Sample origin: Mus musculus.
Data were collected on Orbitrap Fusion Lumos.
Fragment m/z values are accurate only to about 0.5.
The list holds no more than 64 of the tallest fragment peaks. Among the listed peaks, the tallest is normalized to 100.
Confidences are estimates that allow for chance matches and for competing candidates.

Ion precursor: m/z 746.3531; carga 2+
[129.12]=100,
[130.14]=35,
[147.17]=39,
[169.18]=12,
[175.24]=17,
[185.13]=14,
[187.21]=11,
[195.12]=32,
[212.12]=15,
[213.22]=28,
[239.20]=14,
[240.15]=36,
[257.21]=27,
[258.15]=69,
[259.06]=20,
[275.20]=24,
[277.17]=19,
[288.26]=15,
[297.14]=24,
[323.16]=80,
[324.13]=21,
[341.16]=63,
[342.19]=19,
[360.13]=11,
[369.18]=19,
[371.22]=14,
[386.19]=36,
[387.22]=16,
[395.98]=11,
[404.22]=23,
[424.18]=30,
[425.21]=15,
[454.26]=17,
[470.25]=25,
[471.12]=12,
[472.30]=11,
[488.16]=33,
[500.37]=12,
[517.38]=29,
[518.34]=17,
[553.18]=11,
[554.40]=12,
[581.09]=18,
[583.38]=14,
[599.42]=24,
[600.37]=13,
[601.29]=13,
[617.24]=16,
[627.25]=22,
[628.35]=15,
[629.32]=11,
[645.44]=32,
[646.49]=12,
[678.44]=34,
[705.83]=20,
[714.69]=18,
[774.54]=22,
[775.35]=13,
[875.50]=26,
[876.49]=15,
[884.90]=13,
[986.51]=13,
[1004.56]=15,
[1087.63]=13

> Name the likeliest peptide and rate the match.
(-17.03)-QTQM(+15.99)ETEKLEQK
Reliability: 0.99

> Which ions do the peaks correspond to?
129.12  y1-18
323.16  b3-18
258.15  y2-17
341.16  b3
147.17  y1
386.19  y3-18
488.16  b4
195.12  b2-18
645.44  y5
517.38  y4
213.22  b2
257.21  y2-18
875.50  y7
470.25  b4-18
275.20  y2
404.22  y3
774.54  y6
617.24  b5
1004.56  y8
876.49  y7 M+1
185.13  a2
775.35  y6 M+1
986.51  y8-18
646.49  y5 M+1

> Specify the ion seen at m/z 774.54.
m/z 774.54 is labelled y6, which refers to the last 6 residues (EKLEQK), charge 1+.

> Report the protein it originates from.
Presequence protease, mitochondrial (Pitrm1, Q8K411), residues 514 to 525.

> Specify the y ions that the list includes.
y1, y2, y3, y4, y5, y6, y7 and y8.

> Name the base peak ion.
The peak at m/z 129.12 is the ion y1-18, which here means the last residue (K), charge 1+ after loss of water.